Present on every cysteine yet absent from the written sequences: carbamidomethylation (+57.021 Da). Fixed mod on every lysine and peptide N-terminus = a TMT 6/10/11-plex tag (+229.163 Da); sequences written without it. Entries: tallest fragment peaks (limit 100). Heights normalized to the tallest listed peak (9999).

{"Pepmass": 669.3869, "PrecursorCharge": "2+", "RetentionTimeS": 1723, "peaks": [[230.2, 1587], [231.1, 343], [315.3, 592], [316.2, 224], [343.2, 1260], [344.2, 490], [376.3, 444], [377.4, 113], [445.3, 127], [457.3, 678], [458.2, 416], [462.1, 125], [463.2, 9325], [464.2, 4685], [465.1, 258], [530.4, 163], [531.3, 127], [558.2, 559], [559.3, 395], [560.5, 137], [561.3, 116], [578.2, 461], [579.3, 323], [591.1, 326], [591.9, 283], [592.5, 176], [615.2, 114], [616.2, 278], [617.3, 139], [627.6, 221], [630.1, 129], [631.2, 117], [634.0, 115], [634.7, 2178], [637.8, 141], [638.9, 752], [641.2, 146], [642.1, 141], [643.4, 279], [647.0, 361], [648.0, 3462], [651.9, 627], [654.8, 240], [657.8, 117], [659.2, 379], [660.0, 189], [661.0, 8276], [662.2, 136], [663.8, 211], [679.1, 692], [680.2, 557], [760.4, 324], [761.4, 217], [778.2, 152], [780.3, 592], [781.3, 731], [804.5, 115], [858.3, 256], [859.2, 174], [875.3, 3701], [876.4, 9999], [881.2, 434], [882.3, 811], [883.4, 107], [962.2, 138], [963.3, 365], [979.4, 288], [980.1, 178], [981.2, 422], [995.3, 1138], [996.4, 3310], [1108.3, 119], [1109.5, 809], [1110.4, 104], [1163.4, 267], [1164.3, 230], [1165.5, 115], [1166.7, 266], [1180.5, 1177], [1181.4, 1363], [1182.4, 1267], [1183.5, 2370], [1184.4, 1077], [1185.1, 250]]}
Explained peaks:
315.3	a1
343.2	b1
376.3	y1
377.4	y1+i
457.3	b2
463.2	y2
558.2	b3
578.2	y3
659.2	b4
660.0	b4+i
679.1	y4
760.4	b5
780.3	y5
858.3	b6-NH3
859.2	b6-NH3+i
875.3	b6
881.2	y6
995.3	y7
Proposed peptide: INTTTDSK [near certain]
Modified residues: only the fixed ones
Elemental formula: C51[13C]8H102N12[15N]2O20
Calculated monoisotopic mass: 1336.7604 Da
Precursor error: -0.9 ppm
Cleavages seen: 7 of 7
From protein: Tyrosine-protein kinase ABL2 (Abl2, Q4JIM5)
Protein positions: 222-229
Taxon: Mus musculus
Neutral mass: 1336.759 Da

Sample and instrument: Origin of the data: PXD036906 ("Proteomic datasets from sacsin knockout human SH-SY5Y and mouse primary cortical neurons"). This one is from Mus musculus. The proteins underwent trypsin digestion. Precursors were fragmented using CID. MS2 resolution: low (0.5 m/z tolerance).